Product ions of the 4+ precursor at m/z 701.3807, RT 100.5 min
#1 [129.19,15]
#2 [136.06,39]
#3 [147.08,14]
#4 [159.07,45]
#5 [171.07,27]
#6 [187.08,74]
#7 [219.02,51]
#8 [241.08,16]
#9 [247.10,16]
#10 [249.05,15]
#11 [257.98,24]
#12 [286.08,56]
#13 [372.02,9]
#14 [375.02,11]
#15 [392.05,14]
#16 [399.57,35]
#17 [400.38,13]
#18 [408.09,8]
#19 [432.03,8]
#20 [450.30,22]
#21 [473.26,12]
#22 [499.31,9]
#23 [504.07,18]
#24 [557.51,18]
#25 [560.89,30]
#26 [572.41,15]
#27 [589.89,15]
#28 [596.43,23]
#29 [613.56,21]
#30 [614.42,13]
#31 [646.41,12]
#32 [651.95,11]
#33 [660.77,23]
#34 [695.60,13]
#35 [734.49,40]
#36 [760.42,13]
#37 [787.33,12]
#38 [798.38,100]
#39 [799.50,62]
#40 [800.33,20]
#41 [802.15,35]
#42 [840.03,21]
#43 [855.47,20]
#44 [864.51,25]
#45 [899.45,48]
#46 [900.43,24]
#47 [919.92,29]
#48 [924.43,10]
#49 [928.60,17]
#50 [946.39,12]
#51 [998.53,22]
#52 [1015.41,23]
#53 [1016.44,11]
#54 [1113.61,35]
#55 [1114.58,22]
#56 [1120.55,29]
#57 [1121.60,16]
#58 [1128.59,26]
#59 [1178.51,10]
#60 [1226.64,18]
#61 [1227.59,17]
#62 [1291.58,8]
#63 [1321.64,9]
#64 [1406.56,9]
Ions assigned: 136.06 [imm(Y)], 159.07 [a2+], 187.08 [b2+], 286.08 [b3+], 399.57 [y7++], 450.30 [y8++], 473.26 [y4+], 557.51 [y10++], 572.41 [y5+], 695.60 [y12++], 798.38 [y7+], 799.50 [y7+ isotope], 802.15 [y21+++ or y14++], 840.03 [y22+++], 899.45 [y8+], 900.43 [y8+ isotope], 998.53 [y9+], 1113.61 [y10+], 1114.58 [y10+ isotope], 1226.64 [y11+]
Top candidate: DAVLGDFRPDLTLYLDVTPEVGLKR
Reliability: very strong, 99%
Mods: none
Chemical formula: C127H204N32O39
Monoisotopic mass: 2801.4963 Da
Explained intensity: 48%
Bond coverage: 10 of 24
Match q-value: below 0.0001
Precursor neutral mass: 2801.494 Da
Order taken from the database: D1-A2, L4-L13, P19-E20, G22-R25

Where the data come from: The proteins had been digested by trypsin. Instrument: Orbitrap Fusion; fragmentation: HCD. The fragment scans are low resolution (about ±0.5 m/z).